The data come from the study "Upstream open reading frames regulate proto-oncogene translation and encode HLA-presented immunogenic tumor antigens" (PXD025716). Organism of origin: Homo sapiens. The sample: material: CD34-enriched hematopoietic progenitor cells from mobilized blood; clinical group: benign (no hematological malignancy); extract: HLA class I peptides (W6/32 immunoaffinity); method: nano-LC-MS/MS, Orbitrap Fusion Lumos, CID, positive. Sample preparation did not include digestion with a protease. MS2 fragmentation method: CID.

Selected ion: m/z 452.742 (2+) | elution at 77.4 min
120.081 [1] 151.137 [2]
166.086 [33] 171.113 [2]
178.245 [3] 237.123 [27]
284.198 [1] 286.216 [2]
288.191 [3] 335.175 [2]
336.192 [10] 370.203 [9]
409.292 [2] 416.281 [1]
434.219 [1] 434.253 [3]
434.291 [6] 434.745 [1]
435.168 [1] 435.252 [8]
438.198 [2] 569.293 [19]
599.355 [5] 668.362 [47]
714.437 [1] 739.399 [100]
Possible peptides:
  DPGSVIVAF (prob. 90%)
Modifications: none
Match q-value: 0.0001
Precursor neutral mass: 903.469 Da
Residues whose order the peaks leave open: D1-I6
Peak annotations:
166.086  y1 +F
237.123  y2 +A
336.192  y3 +V
569.293  b6
668.362  b7 +V
739.399  b8 +A
438.198  b5-H2O
171.113  internal VA
284.198  internal IVA
120.081  imm F